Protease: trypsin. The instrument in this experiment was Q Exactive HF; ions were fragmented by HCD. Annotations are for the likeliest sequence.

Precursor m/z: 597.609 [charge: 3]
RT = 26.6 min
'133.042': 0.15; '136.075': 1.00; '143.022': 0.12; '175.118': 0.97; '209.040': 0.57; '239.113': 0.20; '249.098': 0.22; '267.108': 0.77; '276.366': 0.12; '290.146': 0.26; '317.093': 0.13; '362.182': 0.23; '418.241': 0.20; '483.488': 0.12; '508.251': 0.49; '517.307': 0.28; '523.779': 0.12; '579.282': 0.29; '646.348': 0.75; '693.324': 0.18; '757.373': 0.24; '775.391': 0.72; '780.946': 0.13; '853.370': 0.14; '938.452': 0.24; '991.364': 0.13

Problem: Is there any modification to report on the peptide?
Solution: Yes. To report: carbamidomethylation on C7.

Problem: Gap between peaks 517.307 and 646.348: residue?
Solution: Gap: 129.041 | Match: glutamate (E) | Residue mass: 129.043

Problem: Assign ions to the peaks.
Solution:
175.118 y1
290.146 y2
418.241 y3
517.307 y4
646.348 y5
775.391 y6
938.452 y7
267.108 b2
508.251 b4
579.282 b5
693.324 b6
853.370 b7
757.373 y6-H2O
249.098 b2-H2O
362.182 b3-H2O
239.113 a2
133.042 immonium C(cam)
136.075 immonium Y

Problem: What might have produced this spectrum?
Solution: HELQANC(+57.02)YEEVKDR 99%

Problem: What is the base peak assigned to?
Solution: The peak at m/z 136.075 comes from immonium Y, that is, the immonium ion of tyrosine.

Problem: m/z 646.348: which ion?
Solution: The ion y5 accounts for m/z 646.348: the last 5 residues (EVKDR), charge 1+.

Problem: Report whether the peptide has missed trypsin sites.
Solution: Yes, 1: after K12.